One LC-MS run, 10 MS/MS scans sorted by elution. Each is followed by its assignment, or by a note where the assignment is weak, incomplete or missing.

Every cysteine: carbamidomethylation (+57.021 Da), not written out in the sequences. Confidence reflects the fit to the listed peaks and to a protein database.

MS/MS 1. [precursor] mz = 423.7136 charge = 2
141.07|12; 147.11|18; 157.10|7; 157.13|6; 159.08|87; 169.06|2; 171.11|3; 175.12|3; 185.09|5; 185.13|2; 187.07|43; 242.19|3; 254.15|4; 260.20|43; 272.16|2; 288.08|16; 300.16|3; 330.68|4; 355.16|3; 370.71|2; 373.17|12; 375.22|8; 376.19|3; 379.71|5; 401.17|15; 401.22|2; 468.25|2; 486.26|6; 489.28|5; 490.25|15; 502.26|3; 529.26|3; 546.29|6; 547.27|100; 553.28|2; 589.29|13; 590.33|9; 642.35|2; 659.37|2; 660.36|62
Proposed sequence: DALGN(deam)DIK - 99%
Ion assignments:
141.07|12 none; 147.11|18 y1; 157.10|7 none; 157.13|6 int AL-CO; 159.08|87 a2; 169.06|2 b2-H2O; 171.11|3 int LG; 175.12|3 none; 185.09|5 none; 185.13|2 int AL; 187.07|43 b2; 242.19|3 y2-H2O; 254.15|4 none; 260.20|43 y2; 272.16|2 a3; 288.08|16 int GN(deam)D; 300.16|3 b3; 330.68|4 y6²⁺; 355.16|3 none; 370.71|2 none; 373.17|12 none; 375.22|8 y3; 376.19|3 none; 379.71|5 none; 401.17|15 int LGN(deam)D; 401.22|2 none; 468.25|2 none; 486.26|6 none; 489.28|5 none; 490.25|15 y4; 502.26|3 none; 529.26|3 y5-H2O; 546.29|6 none; 547.27|100 y5; 553.28|2 none; 589.29|13 none; 590.33|9 none; 642.35|2 y6-H2O; 659.37|2 none; 660.36|62 y6

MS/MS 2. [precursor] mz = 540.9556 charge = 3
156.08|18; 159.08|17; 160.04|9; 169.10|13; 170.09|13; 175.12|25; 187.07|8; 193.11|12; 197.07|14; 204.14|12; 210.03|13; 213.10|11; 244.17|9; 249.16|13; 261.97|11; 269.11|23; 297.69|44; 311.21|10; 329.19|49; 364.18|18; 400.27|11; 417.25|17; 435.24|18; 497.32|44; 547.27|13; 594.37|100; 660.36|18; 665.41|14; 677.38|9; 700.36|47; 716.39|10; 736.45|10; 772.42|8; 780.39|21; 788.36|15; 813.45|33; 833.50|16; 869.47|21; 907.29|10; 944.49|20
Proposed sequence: KAFQD(-h2o)DTPAAPPPKR - 35% or KAFQDD(-h2o)TPAAPPPKR - 35% or KAFQDDT(-h2o)PAAPPPKR - 15%
The fragments leave the site open.
Ion assignments, assuming the first:
156.08|18 none; 159.08|17 none; 160.04|9 none; 169.10|13 int PA; 170.09|13 none; 175.12|25 y1; 187.07|8 none; 193.11|12 none; 197.07|14 none; 204.14|12 none; 210.03|13 none; 213.10|11 none; 244.17|9 none; 249.16|13 y4²⁺; 261.97|11 none; 269.11|23 none; 297.69|44 y5²⁺; 311.21|10 none; 329.19|49 none; 364.18|18 none; 400.27|11 y3; 417.25|17 y8²⁺; 435.24|18 none; 497.32|44 y4; 547.27|13 none; 594.37|100 y5; 660.36|18 none; 665.41|14 y6; 677.38|9 none; 700.36|47 none; 716.39|10 none; 736.45|10 y7; 772.42|8 none; 780.39|21 none; 788.36|15 b7; 813.45|33 none; 833.50|16 y8; 869.47|21 none; 907.29|10 none; 944.49|20 none

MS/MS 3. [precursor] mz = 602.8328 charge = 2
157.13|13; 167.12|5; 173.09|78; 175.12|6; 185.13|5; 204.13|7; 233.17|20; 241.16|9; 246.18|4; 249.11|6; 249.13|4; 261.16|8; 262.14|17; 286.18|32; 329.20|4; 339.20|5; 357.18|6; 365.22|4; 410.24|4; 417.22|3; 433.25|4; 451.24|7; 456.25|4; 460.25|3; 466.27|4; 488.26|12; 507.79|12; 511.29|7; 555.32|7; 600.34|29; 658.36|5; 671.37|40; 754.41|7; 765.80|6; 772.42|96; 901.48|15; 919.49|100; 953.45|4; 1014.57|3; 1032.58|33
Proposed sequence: TALFTAE(-h2o)VKDK - 75%
Ion assignments:
157.13|13 int AL-CO; 167.12|5 none; 173.09|78 b2; 175.12|6 none; 185.13|5 int AL; 204.13|7 none; 233.17|20 int LF-CO; 241.16|9 none; 246.18|4 none; 249.11|6 none; 249.13|4 int FT; 261.16|8 int LF; 262.14|17 y2; 286.18|32 b3; 329.20|4 none; 339.20|5 int E(-h2o)VK; 357.18|6 none; 365.22|4 none; 410.24|4 int AE(-h2o)VK; 417.22|3 none; 433.25|4 b4; 451.24|7 y8-H2O²⁺; 456.25|4 none; 460.25|3 y8²⁺; 466.27|4 none; 488.26|12 none; 507.79|12 y9-H2O²⁺; 511.29|7 none; 555.32|7 none; 600.34|29 y5; 658.36|5 none; 671.37|40 y6; 754.41|7 y7-H2O; 765.80|6 none; 772.42|96 y7; 901.48|15 y8-H2O; 919.49|100 y8; 953.45|4 none; 1014.57|3 y9-H2O; 1032.58|33 y9

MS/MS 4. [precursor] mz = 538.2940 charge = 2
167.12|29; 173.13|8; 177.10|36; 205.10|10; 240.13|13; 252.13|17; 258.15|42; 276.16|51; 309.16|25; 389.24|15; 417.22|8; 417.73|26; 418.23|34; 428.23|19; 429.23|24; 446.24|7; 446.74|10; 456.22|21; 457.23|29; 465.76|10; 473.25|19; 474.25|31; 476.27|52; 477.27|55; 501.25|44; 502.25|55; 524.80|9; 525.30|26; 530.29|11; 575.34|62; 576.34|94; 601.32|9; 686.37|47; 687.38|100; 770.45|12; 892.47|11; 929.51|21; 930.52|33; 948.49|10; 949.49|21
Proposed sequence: KGGFE(-h2o)VSIEK - 85%
Ion assignments:
167.12|29 none; 173.13|8 none; 177.10|36 none; 205.10|10 none; 240.13|13 none; 252.13|17 none; 258.15|42 y2-H2O; 276.16|51 y2; 309.16|25 none; 389.24|15 y3; 417.22|8 y7²⁺; 417.73|26 none; 418.23|34 none; 428.23|19 none; 429.23|24 int VSIE; 446.24|7 none; 446.74|10 none; 456.22|21 none; 457.23|29 none; 465.76|10 none; 473.25|19 a5; 474.25|31 none; 476.27|52 y4; 477.27|55 none; 501.25|44 b5; 502.25|55 none; 524.80|9 none; 525.30|26 none; 530.29|11 none; 575.34|62 y5; 576.34|94 none; 601.32|9 none; 686.37|47 y6; 687.38|100 none; 770.45|12 none; 892.47|11 none; 929.51|21 none; 930.52|33 none; 948.49|10 none; 949.49|21 none

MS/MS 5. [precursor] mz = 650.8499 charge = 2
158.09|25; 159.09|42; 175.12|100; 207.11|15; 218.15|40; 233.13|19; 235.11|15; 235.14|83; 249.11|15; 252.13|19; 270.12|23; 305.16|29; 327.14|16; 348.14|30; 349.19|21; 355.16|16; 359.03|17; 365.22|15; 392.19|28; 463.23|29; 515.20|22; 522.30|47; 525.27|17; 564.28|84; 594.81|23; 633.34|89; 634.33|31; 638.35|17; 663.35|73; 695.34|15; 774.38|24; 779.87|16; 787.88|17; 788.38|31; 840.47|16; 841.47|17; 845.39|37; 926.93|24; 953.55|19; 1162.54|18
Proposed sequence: GKLLDE(-h2o)VTNMAK - 75% or GKLLD(-h2o)EVTNMAK - 5%
The fragments leave the site open.
Ion assignments, assuming the first:
158.09|25 none; 159.09|42 none; 175.12|100 none; 207.11|15 none; 218.15|40 y2; 233.13|19 none; 235.11|15 none; 235.14|83 none; 249.11|15 none; 252.13|19 none; 270.12|23 none; 305.16|29 none; 327.14|16 none; 348.14|30 none; 349.19|21 y3; 355.16|16 none; 359.03|17 none; 365.22|15 none; 392.19|28 none; 463.23|29 y4; 515.20|22 none; 522.30|47 none; 525.27|17 none; 564.28|84 y5; 594.81|23 none; 633.34|89 none; 634.33|31 none; 638.35|17 b6; 663.35|73 y6; 695.34|15 none; 774.38|24 y7; 779.87|16 none; 787.88|17 none; 788.38|31 none; 840.47|16 none; 841.47|17 none; 845.39|37 none; 926.93|24 none; 953.55|19 none; 1162.54|18 none

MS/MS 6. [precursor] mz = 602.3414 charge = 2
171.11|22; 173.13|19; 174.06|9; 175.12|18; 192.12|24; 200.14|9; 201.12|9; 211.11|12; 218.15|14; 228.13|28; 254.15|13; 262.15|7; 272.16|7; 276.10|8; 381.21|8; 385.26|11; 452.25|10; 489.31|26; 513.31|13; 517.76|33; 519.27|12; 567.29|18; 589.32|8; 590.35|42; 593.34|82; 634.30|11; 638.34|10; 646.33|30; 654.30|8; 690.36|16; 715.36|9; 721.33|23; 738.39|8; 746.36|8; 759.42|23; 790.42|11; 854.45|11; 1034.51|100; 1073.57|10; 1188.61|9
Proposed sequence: QD(-h2o)FLKTGTLAK - 35%
Ion assignments:
171.11|22 none; 173.13|19 none; 174.06|9 none; 175.12|18 none; 192.12|24 none; 200.14|9 y2-H2O; 201.12|9 y2-NH3; 211.11|12 none; 218.15|14 y2; 228.13|28 none; 254.15|13 int GTL-H2O; 262.15|7 none; 272.16|7 int GTL; 276.10|8 none; 381.21|8 none; 385.26|11 none; 452.25|10 none; 489.31|26 y5; 513.31|13 none; 517.76|33 none; 519.27|12 none; 567.29|18 none; 589.32|8 none; 590.35|42 y6; 593.34|82 p-H2O²⁺; 634.30|11 none; 638.34|10 none; 646.33|30 none; 654.30|8 none; 690.36|16 none; 715.36|9 none; 721.33|23 none; 738.39|8 none; 746.36|8 none; 759.42|23 none; 790.42|11 none; 854.45|11 none; 1034.51|100 none; 1073.57|10 none; 1188.61|9 none

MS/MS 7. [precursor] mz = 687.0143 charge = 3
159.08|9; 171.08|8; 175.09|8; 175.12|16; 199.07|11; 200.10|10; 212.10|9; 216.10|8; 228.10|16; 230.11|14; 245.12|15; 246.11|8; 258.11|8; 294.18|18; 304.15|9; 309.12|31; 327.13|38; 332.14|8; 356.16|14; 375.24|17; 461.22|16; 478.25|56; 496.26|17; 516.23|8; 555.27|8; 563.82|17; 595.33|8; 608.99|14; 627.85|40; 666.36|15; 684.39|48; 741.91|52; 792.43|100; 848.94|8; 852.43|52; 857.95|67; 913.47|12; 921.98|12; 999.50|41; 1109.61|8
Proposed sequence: ESQMTDIQKQIRE(-h2o)DVTR - 50% or ESQMTDIQKQIRED(-h2o)VTR - 30%
The fragments leave the site open.
Ion assignments, assuming the first:
159.08|9 none; 171.08|8 none; 175.09|8 none; 175.12|16 y1; 199.07|11 b2-H2O; 200.10|10 none; 212.10|9 none; 216.10|8 int SQ; 228.10|16 none; 230.11|14 none; 245.12|15 none; 246.11|8 none; 258.11|8 none; 294.18|18 none; 304.15|9 none; 309.12|31 none; 327.13|38 b3-H2O; 332.14|8 none; 356.16|14 none; 375.24|17 y3; 461.22|16 none; 478.25|56 none; 496.26|17 none; 516.23|8 none; 555.27|8 none; 563.82|17 y9²⁺; 595.33|8 none; 608.99|14 none; 627.85|40 y10²⁺; 666.36|15 none; 684.39|48 y11²⁺; 741.91|52 y12²⁺; 792.43|100 y13²⁺; 848.94|8 y14-H2O²⁺; 852.43|52 none; 857.95|67 y14²⁺; 913.47|12 y15-NH3²⁺; 921.98|12 y15²⁺; 999.50|41 none; 1109.61|8 y9-NH3

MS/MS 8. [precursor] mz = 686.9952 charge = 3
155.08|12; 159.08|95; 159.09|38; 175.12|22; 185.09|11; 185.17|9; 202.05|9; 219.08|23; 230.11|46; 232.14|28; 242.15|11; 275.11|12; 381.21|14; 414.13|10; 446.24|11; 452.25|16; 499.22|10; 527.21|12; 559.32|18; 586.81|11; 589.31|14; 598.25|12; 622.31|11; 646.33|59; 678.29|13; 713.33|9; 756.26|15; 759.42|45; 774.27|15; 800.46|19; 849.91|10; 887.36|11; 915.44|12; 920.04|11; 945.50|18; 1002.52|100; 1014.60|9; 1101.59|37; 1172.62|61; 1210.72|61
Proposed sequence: TGAMN(-nh3)SGDGIAVGWLGHASFK - 70%
Ion assignments:
155.08|12 none; 159.08|95 b2; 159.09|38 immonium W; 175.12|22 none; 185.09|11 none; 185.17|9 none; 202.05|9 none; 219.08|23 none; 230.11|46 b3; 232.14|28 none; 242.15|11 int GIA; 275.11|12 none; 381.21|14 y3; 414.13|10 none; 446.24|11 none; 452.25|16 y4; 499.22|10 none; 527.21|12 none; 559.32|18 none; 586.81|11 y11²⁺; 589.31|14 y5; 598.25|12 none; 622.31|11 none; 646.33|59 y6; 678.29|13 none; 713.33|9 none; 756.26|15 b9-H2O; 759.42|45 y7; 774.27|15 b9; 800.46|19 none; 849.91|10 y17²⁺; 887.36|11 b10; 915.44|12 y18²⁺; 920.04|11 none; 945.50|18 y8; 1002.52|100 y9; 1014.60|9 none; 1101.59|37 y10; 1172.62|61 y11; 1210.72|61 none

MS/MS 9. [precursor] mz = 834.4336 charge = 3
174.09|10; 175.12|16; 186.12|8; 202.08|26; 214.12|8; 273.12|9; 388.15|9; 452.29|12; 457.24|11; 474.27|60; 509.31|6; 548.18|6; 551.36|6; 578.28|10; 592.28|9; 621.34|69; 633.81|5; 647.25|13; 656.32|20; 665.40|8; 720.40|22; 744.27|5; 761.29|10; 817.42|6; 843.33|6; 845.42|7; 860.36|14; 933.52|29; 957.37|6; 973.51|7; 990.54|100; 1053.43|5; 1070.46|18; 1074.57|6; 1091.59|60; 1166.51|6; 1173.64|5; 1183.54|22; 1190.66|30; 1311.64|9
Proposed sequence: NSADCVNVD(-h2o)LLKVTGVNVFPTTR - 70%
Ion assignments:
174.09|10 a2; 175.12|16 y1; 186.12|8 int VN-CO; 202.08|26 b2; 214.12|8 int VN; 273.12|9 b3; 388.15|9 b4; 452.29|12 int D(-h2o)LLK; 457.24|11 y4-NH3; 474.27|60 y4; 509.31|6 none; 548.18|6 b5; 551.36|6 none; 578.28|10 none; 592.28|9 none; 621.34|69 y5; 633.81|5 none; 647.25|13 b6; 656.32|20 b12²⁺; 665.40|8 none; 720.40|22 y6; 744.27|5 b7-NH3; 761.29|10 b7; 817.42|6 y7-NH3; 843.33|6 b8-NH3; 845.42|7 none; 860.36|14 b8; 933.52|29 y8; 957.37|6 b9; 973.51|7 y9-NH3; 990.54|100 y9; 1053.43|5 b10-NH3; 1070.46|18 b10; 1074.57|6 y10-NH3; 1091.59|60 y10; 1166.51|6 b11-NH3; 1173.64|5 none; 1183.54|22 b11; 1190.66|30 y11; 1311.64|9 b12

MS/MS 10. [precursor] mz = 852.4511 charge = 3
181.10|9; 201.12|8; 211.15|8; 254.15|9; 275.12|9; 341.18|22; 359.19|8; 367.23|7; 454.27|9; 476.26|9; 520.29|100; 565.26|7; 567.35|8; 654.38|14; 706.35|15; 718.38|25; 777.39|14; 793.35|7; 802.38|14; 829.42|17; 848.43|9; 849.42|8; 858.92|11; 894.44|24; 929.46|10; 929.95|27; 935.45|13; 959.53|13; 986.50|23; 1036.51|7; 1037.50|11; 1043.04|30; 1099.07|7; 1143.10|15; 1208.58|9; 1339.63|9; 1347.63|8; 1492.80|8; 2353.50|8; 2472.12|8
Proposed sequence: ASLSILLAALTADGSLTSAAADPTFR + a sodium ion in place of a proton (+21.982 Da) (site open) - 40%
Ion assignments:
181.10|9 none; 201.12|8 int SL; 211.15|8 none; 254.15|9 b3-H2O; 275.12|9 none; 341.18|22 b4-H2O; 359.19|8 b4; 367.23|7 none; 454.27|9 b5-H2O; 476.26|9 none; 520.29|100 y4; 565.26|7 none; 567.35|8 b6-H2O; 654.38|14 none; 706.35|15 y6; 718.38|25 none; 777.39|14 y7; 793.35|7 y16-NH3²⁺; 802.38|14 none; 829.42|17 none; 848.43|9 y8; 849.42|8 none; 858.92|11 none; 894.44|24 none; 929.46|10 y19²⁺; 929.95|27 none; 935.45|13 y9; 959.53|13 none; 986.50|23 none; 1036.51|7 y10; 1037.50|11 none; 1043.04|30 none; 1099.07|7 y22²⁺; 1143.10|15 none; 1208.58|9 none; 1339.63|9 none; 1347.63|8 none; 1492.80|8 none; 2353.50|8 none; 2472.12|8 none

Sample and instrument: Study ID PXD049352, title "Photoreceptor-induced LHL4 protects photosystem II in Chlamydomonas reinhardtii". The biological source of the sample is Chlamydomonas reinhardtii. The study examines how the LHC-like protein LHL4, induced by UV-B and blue light photoreceptor signalling in Chlamydomonas reinhardtii, protects photosystem II under light stress. Crosslinking mass spectrometry was applied to LHL4-containing blue native gel bands from thylakoids to map its interaction with monomeric photosystem II core complexes. The digesting enzyme was trypsin. Measurements were performed with Orbitrap Exploris 480 as the instrument.